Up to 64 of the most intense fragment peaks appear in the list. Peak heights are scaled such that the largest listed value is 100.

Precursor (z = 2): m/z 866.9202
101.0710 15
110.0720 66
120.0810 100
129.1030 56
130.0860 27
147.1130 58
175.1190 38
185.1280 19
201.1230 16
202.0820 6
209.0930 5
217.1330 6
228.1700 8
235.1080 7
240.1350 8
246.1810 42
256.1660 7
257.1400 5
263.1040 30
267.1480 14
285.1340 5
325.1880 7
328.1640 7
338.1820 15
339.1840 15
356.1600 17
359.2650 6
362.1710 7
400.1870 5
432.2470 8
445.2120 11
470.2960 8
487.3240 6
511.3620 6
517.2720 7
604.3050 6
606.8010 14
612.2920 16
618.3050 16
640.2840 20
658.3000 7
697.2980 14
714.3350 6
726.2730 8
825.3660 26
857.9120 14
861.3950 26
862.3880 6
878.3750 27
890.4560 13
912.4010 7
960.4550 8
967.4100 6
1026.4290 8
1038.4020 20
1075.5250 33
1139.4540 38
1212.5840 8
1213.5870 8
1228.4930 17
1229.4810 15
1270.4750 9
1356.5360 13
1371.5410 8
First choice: EPFFHGQSNSDQLVK (high)
PTMs: none; Explained intensity: 53%; Source protein: Casein kinase II subunit alpha (cka, Q8TG13); Location: 223-237; Organism: Neurospora crassa
Peak identities: 101.0710 is Imm-Q, 110.0720 is Imm-H, 120.0810 is Imm-F, 129.1030 is y1-H2O, 130.0860 is y1-NH3, 147.1130 is y1, 202.0820 is int(SN), 209.0930 is b2-H2O, 228.1700 is y2-H2O, 246.1810 is y2, 257.1400 is int(FH-CO), 285.1340 is int(FH), 356.1600 is b3-H2O, 359.2650 is y3, 470.2960 is y4-NH3, 487.3240 is y4, 606.8010 is y11^2, 640.2840 is b5-H2O, 658.3000 is b5, 714.3350 is int(PFFHGQ), 825.3660 is b7-H2O, 857.9120 is precursor-H2O^2, 890.4560 is y8, 912.4010 is b8-H2O, 1228.4930 is b11-H2O, 1229.4810 is b11-NH3

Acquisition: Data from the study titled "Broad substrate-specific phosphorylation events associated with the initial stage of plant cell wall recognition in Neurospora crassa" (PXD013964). The sample is from Neurospora crassa. Experimental condition: strain: FGSC 2489; genotype: wild type; medium: Vogel's salts, pre-grown on 2% sucrose; treatment: glucomannodextrins; dose: 2 mM; time: 2 minute. Proteins were digested with trypsin. The peptides were measured on Q Exactive.